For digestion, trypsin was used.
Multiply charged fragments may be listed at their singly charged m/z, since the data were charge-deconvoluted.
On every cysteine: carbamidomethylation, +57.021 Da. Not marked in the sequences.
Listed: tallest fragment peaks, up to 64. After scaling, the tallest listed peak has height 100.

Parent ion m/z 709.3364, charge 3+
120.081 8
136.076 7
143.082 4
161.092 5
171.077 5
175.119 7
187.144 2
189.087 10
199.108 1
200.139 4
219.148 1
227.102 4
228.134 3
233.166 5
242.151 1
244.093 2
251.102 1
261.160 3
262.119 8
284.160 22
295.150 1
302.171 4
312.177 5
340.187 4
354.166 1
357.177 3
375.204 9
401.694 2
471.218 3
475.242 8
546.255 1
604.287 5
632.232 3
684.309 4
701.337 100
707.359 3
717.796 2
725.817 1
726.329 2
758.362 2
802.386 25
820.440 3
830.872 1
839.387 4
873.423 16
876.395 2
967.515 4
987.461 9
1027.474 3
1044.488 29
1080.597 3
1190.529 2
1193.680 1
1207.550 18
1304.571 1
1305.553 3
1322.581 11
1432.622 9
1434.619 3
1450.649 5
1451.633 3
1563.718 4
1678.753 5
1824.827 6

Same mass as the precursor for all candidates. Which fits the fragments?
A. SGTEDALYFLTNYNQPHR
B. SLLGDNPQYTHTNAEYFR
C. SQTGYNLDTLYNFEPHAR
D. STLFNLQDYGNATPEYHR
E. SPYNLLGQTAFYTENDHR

(D)
Matched b and y ions: 2 for A, 1 for B, 1 for C, 19 for D and 2 for E.

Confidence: secure, 99%
Fragment matches: 120.081 is Imm-F, 136.076 is Imm-Y, 161.092 is a2, 171.077 is b2-H2O, 175.119 is y1, 189.087 is b2, 199.108 is int(TP), 200.139 is int(NL-CO), 227.102 is int(PE), 228.134 is int(NL), 233.166 is int(LF-CO), 242.151 is int(LQ), 244.093 is int(QD), 261.160 is int(LF), 262.119 is int(FN), 284.160 is b3-H2O, 295.150 is y2-NH3, 302.171 is b3, 312.177 is y2, 357.177 is int(LQD), 375.204 is int(LFN), 401.694 is y6^2+, 471.218 is int(NLQD), 475.242 is y3, 546.255 is b5-NH3, 604.287 is y4, 684.309 is y5-NH3, 701.337 is y5, 725.817 is y12^2+, 802.386 is y6, 830.872 is y14-NH3^2+, 839.387 is y14^2+, 873.423 is y7, 987.461 is y8, 1044.488 is y9, 1190.529 is y10-NH3, 1207.550 is y10, 1304.571 is y11-H2O, 1305.553 is y11-NH3, 1322.581 is y11, 1432.622 is y12-H2O, 1450.649 is y12, 1563.718 is y13, 1824.827 is y15